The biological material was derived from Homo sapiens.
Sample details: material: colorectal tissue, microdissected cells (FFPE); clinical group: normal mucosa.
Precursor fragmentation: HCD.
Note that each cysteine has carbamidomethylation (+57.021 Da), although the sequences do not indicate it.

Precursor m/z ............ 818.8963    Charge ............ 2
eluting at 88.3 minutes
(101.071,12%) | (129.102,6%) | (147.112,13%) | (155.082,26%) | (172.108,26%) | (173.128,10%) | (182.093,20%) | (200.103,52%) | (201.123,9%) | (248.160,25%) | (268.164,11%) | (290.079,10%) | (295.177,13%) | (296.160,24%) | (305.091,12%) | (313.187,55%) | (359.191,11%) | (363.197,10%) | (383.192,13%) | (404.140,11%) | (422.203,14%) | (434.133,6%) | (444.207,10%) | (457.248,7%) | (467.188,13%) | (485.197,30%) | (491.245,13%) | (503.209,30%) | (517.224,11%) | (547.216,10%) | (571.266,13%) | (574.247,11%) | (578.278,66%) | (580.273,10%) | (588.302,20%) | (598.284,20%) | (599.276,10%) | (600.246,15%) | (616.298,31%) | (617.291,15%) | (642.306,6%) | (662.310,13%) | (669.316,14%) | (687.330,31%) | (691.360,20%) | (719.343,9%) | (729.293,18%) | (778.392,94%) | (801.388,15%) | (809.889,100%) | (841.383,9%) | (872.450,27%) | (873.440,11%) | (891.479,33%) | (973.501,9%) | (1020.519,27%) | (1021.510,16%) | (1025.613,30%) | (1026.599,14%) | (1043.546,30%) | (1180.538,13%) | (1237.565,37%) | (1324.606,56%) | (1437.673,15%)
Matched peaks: 147.11 (y1), 248.16 (y2), 491.25 (y4), 578.28 (y5), 691.36 (y6), 778.39 (y7), 891.48 (y8), 1020.52 (y9), 1180.54 (y10), 1237.57 (y11), 1324.61 (y12), 1437.67 (y13), 719.34 (y13++), 200.10 (b2), 313.19 (b3), 129.10 (y1-H2O), 359.19 (y3-H2O), 182.09 (b2-H2O), 295.18 (b3-H2O), 296.16 (b3-NH3), 383.19 (b4-NH3), 600.25 (b6-NH3), 729.29 (b7-NH3), 841.38 (b8-H2O), 101.07 (a1), 172.11 (a2), 809.89 (parent-H2O++), 173.13 (internal LS-CO), 201.12 (internal LS), 290.08 (internal CE), 305.09 (internal SGC), 434.13 (internal SGCE), 444.21 (internal ISNE)
Best hit: QALSGCEISISNETK, 0.99
Formula: C66H113N19O27S
Matched intensity: 62%
Source protein: Dolichyl-diphosphooligosaccharide--protein glycosyltransferase subunit 2 (RPN2, P04844)
Order not fixed by the main ion series: Q1-A2, N12-E13